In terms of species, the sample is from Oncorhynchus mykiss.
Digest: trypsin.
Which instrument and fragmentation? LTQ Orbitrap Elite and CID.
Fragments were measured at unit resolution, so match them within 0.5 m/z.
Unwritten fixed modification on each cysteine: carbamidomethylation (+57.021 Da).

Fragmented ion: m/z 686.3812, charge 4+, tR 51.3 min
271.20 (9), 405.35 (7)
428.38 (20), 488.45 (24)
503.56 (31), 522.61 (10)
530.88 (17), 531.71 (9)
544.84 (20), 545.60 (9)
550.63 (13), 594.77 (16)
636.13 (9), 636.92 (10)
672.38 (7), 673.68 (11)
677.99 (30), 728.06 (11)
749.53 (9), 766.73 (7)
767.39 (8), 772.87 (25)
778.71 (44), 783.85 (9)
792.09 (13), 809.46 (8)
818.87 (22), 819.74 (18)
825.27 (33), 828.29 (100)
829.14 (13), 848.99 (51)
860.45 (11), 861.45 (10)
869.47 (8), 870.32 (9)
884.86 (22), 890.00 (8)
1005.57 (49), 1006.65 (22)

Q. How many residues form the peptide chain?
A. Number of residues: 25.

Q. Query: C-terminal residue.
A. It is lysine (K).

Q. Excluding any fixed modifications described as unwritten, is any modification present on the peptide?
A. No modifications to list.

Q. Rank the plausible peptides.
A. AQAVKILNHLVTYNTAPVHEDAPLK, 0.99

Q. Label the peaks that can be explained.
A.
b_3	271.20
y_7^2+	405.35
y_4	428.38
b_9^2+	488.45
y_9^2+	503.56
b_10^2+	544.84
b_12-18^2+ or y_17^3+	636.13
y_6	672.38
y_13^2+	728.06
y_14^2+	778.71
b_14^2+	783.85
y_21^3+	792.09
y_7	809.46
y_22^3+ or b_15-18^2+	825.27
y_15^2+	828.29
b_16^2+	869.47
y_16^2+	884.86
y_9	1005.57
y_9 13C	1006.65

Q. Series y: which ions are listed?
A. y4, y6, y7, y9, y13, y14, y15, y16 and y21.